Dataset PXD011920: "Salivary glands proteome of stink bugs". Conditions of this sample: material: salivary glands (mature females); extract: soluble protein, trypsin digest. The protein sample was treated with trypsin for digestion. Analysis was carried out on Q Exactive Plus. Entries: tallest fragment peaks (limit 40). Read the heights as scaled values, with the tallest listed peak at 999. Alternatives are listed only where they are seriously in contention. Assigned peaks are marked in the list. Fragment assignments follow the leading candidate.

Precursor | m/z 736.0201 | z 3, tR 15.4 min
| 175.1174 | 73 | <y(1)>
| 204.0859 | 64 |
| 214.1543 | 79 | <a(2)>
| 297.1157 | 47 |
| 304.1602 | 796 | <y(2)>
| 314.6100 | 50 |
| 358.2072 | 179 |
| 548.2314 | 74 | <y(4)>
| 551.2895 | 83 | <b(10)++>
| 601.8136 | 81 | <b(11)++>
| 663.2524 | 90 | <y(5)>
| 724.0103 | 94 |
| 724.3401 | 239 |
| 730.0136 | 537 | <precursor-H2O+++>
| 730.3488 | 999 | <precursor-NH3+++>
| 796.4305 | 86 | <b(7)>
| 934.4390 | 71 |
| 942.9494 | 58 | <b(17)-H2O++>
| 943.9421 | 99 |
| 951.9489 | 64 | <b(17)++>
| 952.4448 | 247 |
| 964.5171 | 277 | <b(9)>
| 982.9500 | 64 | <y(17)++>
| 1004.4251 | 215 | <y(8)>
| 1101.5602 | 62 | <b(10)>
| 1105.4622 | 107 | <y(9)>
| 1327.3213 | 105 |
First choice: QISDRPVPAHTNQVDEDER
Match confidence: confident, 99%
Molecular formula: C90H144N30O35 | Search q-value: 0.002 | Observed mass: 2205.038 Da | Order not fixed by the main ion series: Q1-I2, S3-V7, P8-A9, N12-V14, E16-D17